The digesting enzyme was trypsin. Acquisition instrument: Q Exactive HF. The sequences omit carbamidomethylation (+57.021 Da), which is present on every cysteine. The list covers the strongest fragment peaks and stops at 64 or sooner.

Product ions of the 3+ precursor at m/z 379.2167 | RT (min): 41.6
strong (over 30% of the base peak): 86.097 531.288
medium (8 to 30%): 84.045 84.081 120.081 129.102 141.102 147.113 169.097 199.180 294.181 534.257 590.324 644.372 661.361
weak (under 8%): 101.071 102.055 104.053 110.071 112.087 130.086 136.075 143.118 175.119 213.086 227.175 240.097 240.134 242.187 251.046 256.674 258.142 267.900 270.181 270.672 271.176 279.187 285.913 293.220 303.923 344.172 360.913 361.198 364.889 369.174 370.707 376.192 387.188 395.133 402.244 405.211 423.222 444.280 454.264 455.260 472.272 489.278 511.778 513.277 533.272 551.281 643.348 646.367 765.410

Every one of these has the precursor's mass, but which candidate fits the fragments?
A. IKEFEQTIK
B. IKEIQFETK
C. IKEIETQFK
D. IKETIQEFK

Selected: D, IKETIQEFK. Ion types: b and y; matched: 4 for A, 4 for B, 5 for C and 8 for D.

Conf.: 99%
Peak annotations:
ion	m/z
E-H2O immonium	84.045
K-NH3 immonium	84.081
L/I immonium	86.097
Q immonium	101.071
E immonium	102.055
F immonium	120.081
y1-H2O	129.102
y1-NH3	130.086
y1	147.113
b2	242.187
y2	294.181
y3-H2O	405.211
y3	423.222
a4	444.280
b4-H2O	454.264
b4	472.272
y8(2+)	511.778
y4-H2O	533.272
y4-NH3	534.257
y4	551.281
y6	765.410